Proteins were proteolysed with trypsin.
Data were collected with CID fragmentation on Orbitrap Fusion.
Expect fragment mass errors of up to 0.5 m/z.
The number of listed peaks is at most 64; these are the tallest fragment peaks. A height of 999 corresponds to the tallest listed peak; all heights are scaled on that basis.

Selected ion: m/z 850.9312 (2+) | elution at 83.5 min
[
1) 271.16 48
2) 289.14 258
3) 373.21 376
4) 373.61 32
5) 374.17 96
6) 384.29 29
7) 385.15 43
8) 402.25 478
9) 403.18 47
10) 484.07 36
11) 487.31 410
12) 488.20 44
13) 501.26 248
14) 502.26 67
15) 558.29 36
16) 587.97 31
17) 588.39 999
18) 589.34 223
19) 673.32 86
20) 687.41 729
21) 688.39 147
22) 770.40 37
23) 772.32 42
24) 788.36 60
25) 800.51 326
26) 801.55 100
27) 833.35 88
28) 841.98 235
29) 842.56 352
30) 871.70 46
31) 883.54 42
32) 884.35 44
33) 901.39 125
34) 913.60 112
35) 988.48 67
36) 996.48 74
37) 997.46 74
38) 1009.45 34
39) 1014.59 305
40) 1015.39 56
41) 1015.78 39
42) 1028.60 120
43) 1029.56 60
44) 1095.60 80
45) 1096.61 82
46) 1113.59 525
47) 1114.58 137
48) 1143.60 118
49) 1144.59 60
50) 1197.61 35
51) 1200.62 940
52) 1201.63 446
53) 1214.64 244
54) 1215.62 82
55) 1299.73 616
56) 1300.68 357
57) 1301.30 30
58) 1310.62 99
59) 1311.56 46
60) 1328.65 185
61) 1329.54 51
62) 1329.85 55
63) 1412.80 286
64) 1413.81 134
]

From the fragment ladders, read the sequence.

Converting the precursor at m/z 850.9312 (2+) to neutral mass gives 1699.848 Da.

Take water plus a proton (19.018) as the start and read the y series from the C-terminus:
y? 373.21: +354.19 = an unresolved gap
y? 487.31: +114.10 = N
y? 588.39: +101.08 = T
y? 687.41: +99.02 = V
y? 800.51: +113.10 = L/I
y? 913.60: +113.09 = L/I
y? 1028.60: +115.00 = D
y? 1143.60: +115.00 = D
y? 1200.62: +57.02 = G
y? 1299.73: +99.11 = V
y? 1412.80: +113.07 = L/I
Delta mass, final y ion to intact peptide (MH+): 288.06 = a gap (could be C(+57.02) + K/Q, in either order)

b ions in order from the N-terminus, measured from a proton (1.007):
b2 289.14: +288.13 = a gap (could be C(+57.02) + K/Q, in either order)
b3 402.25: +113.11 = L/I
b4 501.26: +99.01 = V
b5 558.29: +57.03 = G
b6 673.32: +115.03 = D
b7 788.36: +115.04 = D
b8 901.39: +113.03 = L/I
b9 1014.59: +113.20 = L/I
b10 1113.59: +99.00 = V
b11 1214.64: +101.05 = T
b12 1328.65: +114.01 = N
Mass difference, last b ion to MH+ minus H2O: 354.19 = an unresolved gap

What the steps support is <288.13>LVGDDLLVTN<354.19>; they leave the rest open. L = Leu or Ile.

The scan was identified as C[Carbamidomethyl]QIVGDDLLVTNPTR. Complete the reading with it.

- C[Carbamidomethyl]Q: calculated 288.089, observed 288.13
- PTR: calculated 354.202, observed 354.19
Total: 1699.856 Da calculated, 1699.848 Da from the precursor.

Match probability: 99%
Annotation: {"y3 +PTR": 373.21, "y4 +N": 487.31, "y5 +T": 588.39, "y6 +V": 687.41, "y7 +L": 800.51, "y8 +L": 913.60, "y9 +D": 1028.60, "y10 +D": 1143.60, "y11 +G": 1200.62, "y12 +V": 1299.73, "y13 +I": 1412.80, "b2 +C[Carbamidomethyl]Q": 289.14, "b3 +I": 402.25, "b4 +V": 501.26, "b5 +G": 558.29, "b6 +D": 673.32, "b7 +D": 788.36, "b8 +L": 901.39, "b9 +L": 1014.59, "b10 +V": 1113.59, "b11 +T": 1214.64, "b12 +N": 1328.65, "b2-H2O": 271.16, "b3-H2O": 384.29, "b3-NH3": 385.15, "b7-H2O": 770.40, "b8-H2O": 883.54, "b8-NH3": 884.35, "b9-H2O": 996.48, "b9-NH3": 997.46, "b10-H2O": 1095.60, "b10-NH3": 1096.61, "b11-NH3": 1197.61, "b12-H2O": 1310.62, "prec-H2O++": 841.98, "b3 iso1": 403.18, "y4 iso1": 488.20, "b4 iso1": 502.26, "y5 iso1": 589.34, "y6 iso1": 688.39, "y7 iso1": 801.55, "y9 iso1": 1029.56, "b10 iso1": 1114.58, "y10 iso1": 1144.59, "y11 iso1": 1201.63, "b11 iso1": 1215.62, "y12 iso1": 1300.68, "b12 iso1": 1329.54, "y13 iso1": 1413.81}